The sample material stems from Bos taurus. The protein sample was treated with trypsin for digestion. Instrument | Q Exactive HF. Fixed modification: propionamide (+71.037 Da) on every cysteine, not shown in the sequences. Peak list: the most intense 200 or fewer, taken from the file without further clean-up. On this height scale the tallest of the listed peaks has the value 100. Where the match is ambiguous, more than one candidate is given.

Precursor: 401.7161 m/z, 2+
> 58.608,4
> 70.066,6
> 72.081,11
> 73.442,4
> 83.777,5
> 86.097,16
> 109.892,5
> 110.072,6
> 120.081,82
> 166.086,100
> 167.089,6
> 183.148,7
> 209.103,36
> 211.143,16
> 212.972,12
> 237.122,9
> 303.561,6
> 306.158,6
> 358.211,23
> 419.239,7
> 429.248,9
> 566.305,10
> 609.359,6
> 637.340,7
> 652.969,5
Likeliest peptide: AHPLFAF
How sure: high
Elemental formula: C41H55N9O8; Theoretical neutral mass: 801.4174 Da; Precursor error: +0.4 ppm; Intensity explained: 86%; Source protein: Glutathione peroxidase 1 (GPX1, P00435); Neutral mass: 801.418 Da; Cleavage: one end was not made by the enzyme
Annotation:
* 70.066 = imm(P)
* 86.097 = imm(L/I)
* 110.072 = imm(H)
* 120.081 = imm(F)
* 166.086 = y1
* 167.089 = y1 M+1
* 183.148 = internal PL-CO
* 209.103 = b2
* 211.143 = internal PL
* 237.122 = y2
* 306.158 = b3
* 358.211 = internal PLF
* 419.239 = b4
* 429.248 = internal PLFA
* 566.305 = b5
* 637.340 = b6